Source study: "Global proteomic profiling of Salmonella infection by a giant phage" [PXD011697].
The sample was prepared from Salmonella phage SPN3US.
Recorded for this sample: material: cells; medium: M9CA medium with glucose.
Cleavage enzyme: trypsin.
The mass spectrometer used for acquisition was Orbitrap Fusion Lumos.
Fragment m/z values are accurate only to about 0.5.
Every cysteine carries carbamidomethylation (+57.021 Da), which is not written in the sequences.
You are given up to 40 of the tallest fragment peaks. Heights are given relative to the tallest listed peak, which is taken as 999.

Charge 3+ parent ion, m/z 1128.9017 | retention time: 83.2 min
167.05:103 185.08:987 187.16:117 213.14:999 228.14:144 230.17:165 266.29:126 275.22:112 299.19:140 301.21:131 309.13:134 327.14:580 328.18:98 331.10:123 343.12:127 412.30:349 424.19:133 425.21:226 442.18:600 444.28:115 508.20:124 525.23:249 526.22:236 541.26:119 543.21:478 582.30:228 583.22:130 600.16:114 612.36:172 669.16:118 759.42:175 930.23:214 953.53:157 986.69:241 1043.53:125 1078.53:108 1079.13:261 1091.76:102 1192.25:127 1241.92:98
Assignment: (+26.02)-DANDTGSTDVQVALLTAQINHLQGHFAEHKK [probable]
PTMs: an acetaldehyde adduct on the N-terminus | Mass error: -0.8 ppm | Matched intensity: 76% | Bond coverage: 17 of 30 | Measured neutral mass: 3383.683 Da | Stretches of unproven order: D1-A2, S7-D9, Q11-V12, T16-Q23, G24-H25
Peak assignments: a2 185.08, b2 213.14, y2 275.22, a3 299.19, b3-H2O 309.13, b3 327.14, y3 412.30, b4-H2O 424.19, b4-NH3 425.21, b4 442.18, b5-H2O 525.23, y4 541.26, b5 543.21, b6-H2O 582.30, b6 600.16, y5 612.36, y6 759.42, y16++ 930.23, y8 953.53, y17++ 986.69, y18++ 1043.53, y19++ 1078.53, y21++ 1192.25, y22++ 1241.92